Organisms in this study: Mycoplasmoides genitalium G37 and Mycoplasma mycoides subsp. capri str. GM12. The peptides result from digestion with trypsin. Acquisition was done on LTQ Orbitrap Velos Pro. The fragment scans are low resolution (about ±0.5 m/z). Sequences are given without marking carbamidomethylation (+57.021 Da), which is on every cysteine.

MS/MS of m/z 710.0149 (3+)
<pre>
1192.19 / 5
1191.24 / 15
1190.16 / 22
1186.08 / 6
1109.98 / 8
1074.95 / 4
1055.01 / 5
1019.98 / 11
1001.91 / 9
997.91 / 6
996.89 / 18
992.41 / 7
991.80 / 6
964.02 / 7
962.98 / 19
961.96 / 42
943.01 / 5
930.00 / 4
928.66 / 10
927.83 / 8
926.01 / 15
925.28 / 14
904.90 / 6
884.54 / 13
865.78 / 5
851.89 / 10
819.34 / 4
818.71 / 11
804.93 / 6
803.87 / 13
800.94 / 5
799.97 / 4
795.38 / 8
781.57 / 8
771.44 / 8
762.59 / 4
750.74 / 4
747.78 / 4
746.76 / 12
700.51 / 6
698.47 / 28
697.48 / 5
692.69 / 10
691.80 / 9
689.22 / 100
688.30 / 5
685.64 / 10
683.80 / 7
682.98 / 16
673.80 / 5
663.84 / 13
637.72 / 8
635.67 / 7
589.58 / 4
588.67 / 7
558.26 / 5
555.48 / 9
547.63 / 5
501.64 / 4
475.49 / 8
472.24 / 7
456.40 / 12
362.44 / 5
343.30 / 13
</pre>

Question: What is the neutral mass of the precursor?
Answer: Using (m/z − 1.00728) × 3, the mass is 2127.023 Da.

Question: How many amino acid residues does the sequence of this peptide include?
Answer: A total of 20 residues.

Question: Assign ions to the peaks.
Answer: y4 at 362.44; y5 at 475.49; y6 at 588.67; y8 at 746.76; y9 at 803.87; y10 at 904.90; y11 at 1019.98; b5 at 635.67; b6 at 750.74; b7 at 865.78; b8 at 996.89; b9 at 1109.98; b17++ at 927.83; b19++ at 991.80; y11-H2O at 1001.91; y16-H2O++ at 795.38; y17-H2O++ at 851.89; y18-H2O++ at 925.28; b15-H2O++ at 818.71; y9 isotope at 804.93; b8 isotope at 997.91

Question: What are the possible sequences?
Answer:
#1 TCFIIDDMIDTGGTIISGAK - 99%

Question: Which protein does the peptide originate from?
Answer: ribose-phosphate diphosphokinase (prs, A0AAE2EI75, Mycoplasma mycoides), residues 224 to 243.

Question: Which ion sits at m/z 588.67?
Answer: m/z: 588.67 | Ion: y6 | Description: the last 6 residues (IISGAK), charge 1+